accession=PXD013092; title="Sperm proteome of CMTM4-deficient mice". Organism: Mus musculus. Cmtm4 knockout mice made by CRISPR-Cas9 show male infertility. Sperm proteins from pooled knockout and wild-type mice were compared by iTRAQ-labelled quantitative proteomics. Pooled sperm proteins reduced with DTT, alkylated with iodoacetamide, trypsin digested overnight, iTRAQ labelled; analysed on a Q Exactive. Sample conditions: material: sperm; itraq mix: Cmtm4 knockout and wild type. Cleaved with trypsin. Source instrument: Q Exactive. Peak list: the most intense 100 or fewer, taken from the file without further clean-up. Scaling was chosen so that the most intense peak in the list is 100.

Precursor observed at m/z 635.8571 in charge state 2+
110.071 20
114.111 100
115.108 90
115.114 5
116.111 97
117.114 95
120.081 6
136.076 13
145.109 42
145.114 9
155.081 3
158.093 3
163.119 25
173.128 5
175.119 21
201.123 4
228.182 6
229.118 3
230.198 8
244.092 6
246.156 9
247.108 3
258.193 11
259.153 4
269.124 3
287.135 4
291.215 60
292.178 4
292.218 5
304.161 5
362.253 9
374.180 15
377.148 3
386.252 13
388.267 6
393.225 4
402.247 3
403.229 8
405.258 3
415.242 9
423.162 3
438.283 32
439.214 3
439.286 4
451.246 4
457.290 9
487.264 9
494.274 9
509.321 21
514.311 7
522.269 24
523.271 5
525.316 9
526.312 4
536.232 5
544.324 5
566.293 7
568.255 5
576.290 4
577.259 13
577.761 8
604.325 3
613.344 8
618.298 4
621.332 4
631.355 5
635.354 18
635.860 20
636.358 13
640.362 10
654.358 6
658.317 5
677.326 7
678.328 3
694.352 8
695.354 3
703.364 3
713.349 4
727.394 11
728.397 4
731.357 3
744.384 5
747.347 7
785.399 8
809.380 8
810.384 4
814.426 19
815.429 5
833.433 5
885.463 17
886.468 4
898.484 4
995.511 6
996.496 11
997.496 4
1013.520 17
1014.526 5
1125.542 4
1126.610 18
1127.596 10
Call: [iTRAQ4plex]-IQASSMAFK[iTRAQ4plex]
Certainty: confident, 99%
Monoisotopic mass: 1269.6995 Da
Error: +0.1 ppm
Backbone bonds with an ion: 8 of 8
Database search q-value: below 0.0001
Protein match: Transgelin-2 (Tagln2, Q9WVA4)
Precursor neutral mass: 1269.700 Da
Stretches of unproven order: none
Explained peaks: 291.215 is y1 | 438.283 is y2 | 509.321 is y3 | 640.362 is y4 | 727.394 is y5 | 814.426 is y6 | 885.463 is y7 | 1013.520 is y8 | 258.193 is b1 | 386.252 is b2 | 457.290 is b3 | 544.324 is b4 | 631.355 is b5 | 833.433 is b7 | 995.511 is y8-18 | 996.496 is y8-17 | 526.312 is b4-18 | 613.344 is b5-18 | 744.384 is b6-18 | 230.198 is a1 | 635.860 is parent^2 | 269.124 is int QAS-18 | 287.135 is int QAS | 377.148 is int ASSM | 120.081 is Imm-F | 145.109 is cleaved tag | 114.111 is reporter | 115.108 is reporter | 115.114 is reporter | 116.111 is reporter | 117.114 is reporter | 292.218 is y1 M+1 | 439.286 is y2 M+1 | 636.358 is parent^2 M+1 | 728.397 is y5 M+1 | 815.429 is y6 M+1 | 886.468 is y7 M+1 | 997.496 is y8-17 M+1 | 1014.526 is y8 M+1